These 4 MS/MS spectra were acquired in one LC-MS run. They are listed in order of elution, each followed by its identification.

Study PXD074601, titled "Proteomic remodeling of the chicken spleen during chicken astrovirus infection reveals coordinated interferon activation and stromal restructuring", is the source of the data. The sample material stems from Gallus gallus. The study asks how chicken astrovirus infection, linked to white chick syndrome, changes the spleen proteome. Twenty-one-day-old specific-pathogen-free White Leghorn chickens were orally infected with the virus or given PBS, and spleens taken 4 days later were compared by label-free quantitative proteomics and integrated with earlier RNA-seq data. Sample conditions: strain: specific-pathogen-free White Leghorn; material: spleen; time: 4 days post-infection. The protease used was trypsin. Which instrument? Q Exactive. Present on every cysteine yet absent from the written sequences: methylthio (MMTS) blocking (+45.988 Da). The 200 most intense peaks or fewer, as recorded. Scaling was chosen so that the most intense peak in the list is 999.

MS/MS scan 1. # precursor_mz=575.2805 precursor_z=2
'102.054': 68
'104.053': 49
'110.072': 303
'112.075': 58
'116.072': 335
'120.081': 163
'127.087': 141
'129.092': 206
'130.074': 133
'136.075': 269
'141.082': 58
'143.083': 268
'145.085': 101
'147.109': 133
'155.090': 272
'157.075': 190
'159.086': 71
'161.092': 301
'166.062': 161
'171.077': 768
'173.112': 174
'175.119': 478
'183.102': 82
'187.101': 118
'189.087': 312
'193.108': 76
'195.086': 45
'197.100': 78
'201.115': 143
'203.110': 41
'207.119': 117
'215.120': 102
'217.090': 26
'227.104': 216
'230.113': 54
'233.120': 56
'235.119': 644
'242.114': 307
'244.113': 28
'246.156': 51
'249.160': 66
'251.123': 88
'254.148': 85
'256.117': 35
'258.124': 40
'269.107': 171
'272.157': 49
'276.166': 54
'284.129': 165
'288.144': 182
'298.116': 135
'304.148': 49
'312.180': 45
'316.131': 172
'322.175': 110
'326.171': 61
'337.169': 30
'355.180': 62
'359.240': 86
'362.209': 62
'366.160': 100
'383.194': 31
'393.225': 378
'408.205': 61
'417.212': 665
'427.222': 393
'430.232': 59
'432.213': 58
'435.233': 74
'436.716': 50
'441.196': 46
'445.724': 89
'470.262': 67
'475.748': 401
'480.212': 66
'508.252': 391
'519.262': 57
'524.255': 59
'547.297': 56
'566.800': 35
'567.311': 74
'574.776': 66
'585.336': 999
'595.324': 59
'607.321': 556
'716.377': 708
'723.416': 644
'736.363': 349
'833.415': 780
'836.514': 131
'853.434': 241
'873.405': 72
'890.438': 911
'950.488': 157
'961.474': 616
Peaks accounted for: 175.119: y1+, 246.156: y2+, 393.225: y3+, 508.252: y4+, 607.321: y5+, 736.363: y6+, 833.415: y7+, 417.212: y7++, 890.438: y8+, 445.724: y8++, 961.474: y9+, 189.087: b2+, 408.205: y7-H2O++, 873.405: y8-NH3+, 436.716: y8-H2O++, 171.077: b2-H2O+, 242.114: b3-H2O+, 161.092: a2+, 230.113: internal TAG, 326.171: internal PEV, 383.194: internal GPEV, 441.196: internal PEVD, 102.054: Imm-E, 120.081: Imm-F
Match: STAGPEVDFAR
Chance of being right: 99%
Theoretical neutral mass: 1148.5462 Da
Precursor error: +0.2 ppm
Share of listed intensity explained: 41%
Cleavages seen: 9 of 10
Residues the ladder does not order: S1-T2

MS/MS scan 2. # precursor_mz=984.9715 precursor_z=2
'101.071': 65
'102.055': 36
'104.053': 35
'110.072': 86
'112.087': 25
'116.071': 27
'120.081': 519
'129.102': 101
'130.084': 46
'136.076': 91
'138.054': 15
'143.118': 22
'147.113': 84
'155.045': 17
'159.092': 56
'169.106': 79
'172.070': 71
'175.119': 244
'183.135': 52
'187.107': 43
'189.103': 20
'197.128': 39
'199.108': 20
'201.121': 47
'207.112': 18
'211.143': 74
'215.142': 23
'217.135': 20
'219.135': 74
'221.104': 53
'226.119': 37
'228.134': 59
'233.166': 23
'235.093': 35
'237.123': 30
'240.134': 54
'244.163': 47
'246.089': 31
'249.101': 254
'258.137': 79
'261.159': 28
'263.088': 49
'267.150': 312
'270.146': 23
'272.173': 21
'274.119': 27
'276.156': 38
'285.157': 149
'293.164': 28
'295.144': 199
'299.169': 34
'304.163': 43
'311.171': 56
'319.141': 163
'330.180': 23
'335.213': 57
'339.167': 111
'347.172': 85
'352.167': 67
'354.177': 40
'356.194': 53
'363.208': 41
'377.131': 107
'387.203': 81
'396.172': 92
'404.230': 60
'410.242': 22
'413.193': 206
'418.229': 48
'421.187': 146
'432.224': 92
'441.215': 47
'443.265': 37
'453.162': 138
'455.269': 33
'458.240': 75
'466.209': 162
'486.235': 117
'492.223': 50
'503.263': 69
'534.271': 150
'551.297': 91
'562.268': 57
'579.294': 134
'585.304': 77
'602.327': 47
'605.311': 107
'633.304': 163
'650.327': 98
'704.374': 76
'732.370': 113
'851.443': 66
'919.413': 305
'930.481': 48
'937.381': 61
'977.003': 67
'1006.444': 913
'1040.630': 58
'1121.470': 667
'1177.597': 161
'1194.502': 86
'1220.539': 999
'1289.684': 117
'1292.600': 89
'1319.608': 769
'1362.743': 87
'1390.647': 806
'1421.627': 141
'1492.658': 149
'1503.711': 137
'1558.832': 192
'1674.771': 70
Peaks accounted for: 175.119: y1+, 304.163: y2+, 453.162: y3+, 919.413: y7+, 1006.444: y8+, 1121.470: y9+, 1220.539: y10+, 1319.608: y11+, 1390.647: y12+, 295.144: b2+, 352.167: b3+, 466.209: b4+, 579.294: b5+, 650.327: b6+, 562.268: b5-NH3+, 633.304: b6-NH3+, 732.370: b7-NH3+, 267.150: a2+, 551.297: a5+, 172.070: internal GN, 226.119: internal PQ, 228.134: internal NL, 235.093: internal IC-CO, 263.088: internal IC, 285.157: internal GNL, 299.169: internal NLA, 319.141: internal FGN, 354.177: internal PQQ, 356.194: internal GNLA, 432.224: internal FGNL, 101.071: Imm-Q, 102.055: Imm-E, 112.087: Imm-R-NH3, 120.081: Imm-F
Match: FFGNLAVVDSPQQICER
Chance of being right: 99%
Theoretical neutral mass: 1967.9234 Da
Precursor error: +2.6 ppm
Share of listed intensity explained: 59%
Cleavages seen: 12 of 16
Residues the ladder does not order: P11-I14

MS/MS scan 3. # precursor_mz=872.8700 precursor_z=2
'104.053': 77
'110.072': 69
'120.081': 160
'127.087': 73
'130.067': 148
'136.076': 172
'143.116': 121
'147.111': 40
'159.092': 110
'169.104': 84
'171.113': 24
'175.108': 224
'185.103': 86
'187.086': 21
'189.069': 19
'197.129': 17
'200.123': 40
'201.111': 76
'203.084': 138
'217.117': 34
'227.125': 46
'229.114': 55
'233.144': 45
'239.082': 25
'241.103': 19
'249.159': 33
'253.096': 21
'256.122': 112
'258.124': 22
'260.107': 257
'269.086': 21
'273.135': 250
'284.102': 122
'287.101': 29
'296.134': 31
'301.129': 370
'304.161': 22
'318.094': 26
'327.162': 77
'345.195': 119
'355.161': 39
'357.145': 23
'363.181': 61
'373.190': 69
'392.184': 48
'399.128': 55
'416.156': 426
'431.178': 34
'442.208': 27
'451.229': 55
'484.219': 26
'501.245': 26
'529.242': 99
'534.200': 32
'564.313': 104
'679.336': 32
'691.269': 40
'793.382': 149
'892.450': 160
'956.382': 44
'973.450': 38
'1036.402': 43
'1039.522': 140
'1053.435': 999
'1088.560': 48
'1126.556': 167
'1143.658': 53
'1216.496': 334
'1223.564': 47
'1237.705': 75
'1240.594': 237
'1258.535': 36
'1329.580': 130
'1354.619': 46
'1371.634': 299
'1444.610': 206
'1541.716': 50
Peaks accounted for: 363.181: y3+, 956.382: y8+, 1053.435: y9+, 1216.496: y10+, 1329.580: y11+, 1444.610: y12+, 301.129: b2+, 416.156: b3+, 529.242: b4+, 1036.402: y9-NH3+, 284.102: b2-NH3+, 399.128: b3-NH3+, 273.135: a2+, 501.245: a4+, 189.069: internal MG, 318.094: internal PAC, 392.184: internal DLY, 431.178: internal PACL, 104.053: Imm-M, 136.076: Imm-Y, 159.092: Imm-W
Match: NWDLYPACLMEMGR
Chance of being right: 90%
Theoretical neutral mass: 1743.7241 Da
Precursor error: +0.8 ppm
Share of listed intensity explained: 46%
Cleavages seen: 6 of 13
Residues the ladder does not order: N1-W2, A7-E11, M12-R14

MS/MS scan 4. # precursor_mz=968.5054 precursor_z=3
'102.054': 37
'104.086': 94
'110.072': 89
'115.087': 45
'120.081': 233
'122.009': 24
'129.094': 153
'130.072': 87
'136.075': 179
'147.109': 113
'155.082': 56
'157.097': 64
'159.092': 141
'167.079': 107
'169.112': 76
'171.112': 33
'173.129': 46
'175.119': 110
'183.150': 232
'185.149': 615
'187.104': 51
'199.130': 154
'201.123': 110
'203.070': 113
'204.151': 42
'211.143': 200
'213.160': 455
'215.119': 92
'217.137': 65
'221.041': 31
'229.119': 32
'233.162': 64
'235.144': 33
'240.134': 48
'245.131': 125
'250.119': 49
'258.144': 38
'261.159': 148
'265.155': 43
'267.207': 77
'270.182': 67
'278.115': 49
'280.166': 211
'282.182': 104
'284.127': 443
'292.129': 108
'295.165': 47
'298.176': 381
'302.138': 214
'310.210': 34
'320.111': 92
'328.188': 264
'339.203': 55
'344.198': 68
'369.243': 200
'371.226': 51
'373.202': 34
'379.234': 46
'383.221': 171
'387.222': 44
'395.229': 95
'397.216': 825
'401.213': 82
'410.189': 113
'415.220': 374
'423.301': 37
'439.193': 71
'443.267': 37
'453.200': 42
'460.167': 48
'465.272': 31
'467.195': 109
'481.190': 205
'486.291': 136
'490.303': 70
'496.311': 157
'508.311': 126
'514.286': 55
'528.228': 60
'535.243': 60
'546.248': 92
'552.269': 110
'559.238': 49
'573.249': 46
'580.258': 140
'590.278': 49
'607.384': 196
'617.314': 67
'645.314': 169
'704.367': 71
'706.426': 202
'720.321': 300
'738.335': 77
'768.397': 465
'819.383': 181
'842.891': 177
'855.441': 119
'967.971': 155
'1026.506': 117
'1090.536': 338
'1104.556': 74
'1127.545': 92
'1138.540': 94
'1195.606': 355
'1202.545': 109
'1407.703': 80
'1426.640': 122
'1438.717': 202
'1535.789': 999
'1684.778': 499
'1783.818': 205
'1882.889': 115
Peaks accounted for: 1026.506: y9+, 1127.545: y10+, 1438.717: y13+, 1535.789: y14+, 768.397: y14++, 1684.778: y15+, 842.891: y15++, 1783.818: y16+, 1882.889: y17+, 1090.536: y20++, 1195.606: y22++, 213.160: b2+, 328.188: b3+, 415.220: b4+, 514.286: b5+, 187.104: y2-NH3+, 706.426: b7-H2O+, 387.222: a4+, 486.291: a5+, 280.166: internal LPS-H2O, 298.176: internal LPS, 310.210: internal VPL, 395.229: internal PLPS, 496.311: internal PSLVV, 508.311: internal PLPSL, 607.384: internal PLPSLV, 102.054: Imm-E, 110.072: Imm-H, 159.092: Imm-W
Match: LVDSVPLPSLVVCPPTLTGHWVDEVGK
Chance of being right: 90%
Theoretical neutral mass: 2902.4973 Da
Precursor error: -1.0 ppm
Share of listed intensity explained: 41%
Cleavages seen: 12 of 26
Residues the ladder does not order: L1-V2, P6-L7, P8-L10, P15-L17, G19-K27